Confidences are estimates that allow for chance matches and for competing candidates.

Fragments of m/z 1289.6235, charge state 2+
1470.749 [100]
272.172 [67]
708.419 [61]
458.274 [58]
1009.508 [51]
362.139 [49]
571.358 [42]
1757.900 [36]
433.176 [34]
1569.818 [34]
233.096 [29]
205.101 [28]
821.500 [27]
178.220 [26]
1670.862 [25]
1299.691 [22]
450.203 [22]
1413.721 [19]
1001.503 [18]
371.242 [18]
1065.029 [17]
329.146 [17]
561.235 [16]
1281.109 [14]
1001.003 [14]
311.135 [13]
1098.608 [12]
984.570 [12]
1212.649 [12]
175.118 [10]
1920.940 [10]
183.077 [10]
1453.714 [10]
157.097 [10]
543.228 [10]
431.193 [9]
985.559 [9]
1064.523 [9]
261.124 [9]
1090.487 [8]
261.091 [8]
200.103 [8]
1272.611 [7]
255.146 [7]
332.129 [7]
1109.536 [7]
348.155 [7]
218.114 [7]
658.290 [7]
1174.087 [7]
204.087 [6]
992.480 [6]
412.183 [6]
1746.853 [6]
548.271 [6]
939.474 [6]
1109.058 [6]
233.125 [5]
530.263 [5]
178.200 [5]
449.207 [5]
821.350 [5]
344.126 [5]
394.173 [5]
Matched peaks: 175.118 = y1 +R, 272.172 = y2 +P, 371.242 = y3 +V, 458.274 = y4 +S, 571.358 = y5 +L, 708.419 = y6 +H, 821.500 = y7 +L, 984.570 = y8 +Y, 1098.608 = y9 +N, 1212.649 = y10 +N, 1299.691 = y11 +S, 1413.721 = y12 +N, 1470.749 = y13 +G, 1569.818 = y14 +V, 1670.862 = y15 +T, 1757.900 = y16 +S, 1009.508 = y18++ +PY, 1109.058 = y20++ +AQ, 233.096 = b2 +TM, 362.139 = b3 +E, 433.176 = b4 +A, 561.235 = b5 +Q, 658.290 = b6 +P, 821.350 = b7 +Y, 255.146 = y2-NH3, 1453.714 = y13-NH3, 1001.003 = y18-NH3++, 1065.029 = y19-NH3++, 344.126 = b3-H2O, 543.228 = b5-H2O, 1090.487 = b10-H2O, 205.101 = a2, 1281.109 = precursor-NH3++, 157.097 = int. VG, 200.103 = int. AQ, 261.091 = int. ME, 261.124 = int. PY, 311.135 = int. EAQ-H2O, 329.146 = int. EAQ, 332.129 = int. MEA, 348.155 = int. PYS, 449.207 = int. PYST, 548.271 = int. PYSTV, 1001.503 = y18-NH3++ 13C
Peptide call: TMEAQPYSTVGNSNNYLHLSVPR (prob. 99%)
PTMs: none
Chemical formula: C111H172N32O37S
Precursor mass error: +1.7 ppm
Bond coverage: 21 of 22
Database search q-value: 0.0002
Residues the ladder does not order: T1-M2

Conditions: Sample species: Macaca mulatta. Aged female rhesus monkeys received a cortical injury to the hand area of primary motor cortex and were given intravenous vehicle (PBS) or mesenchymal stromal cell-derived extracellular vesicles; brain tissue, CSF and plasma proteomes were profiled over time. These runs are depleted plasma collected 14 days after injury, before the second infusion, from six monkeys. Protease used: trypsin. Instrument used: Orbitrap Fusion Lumos. Fragmentation used: HCD.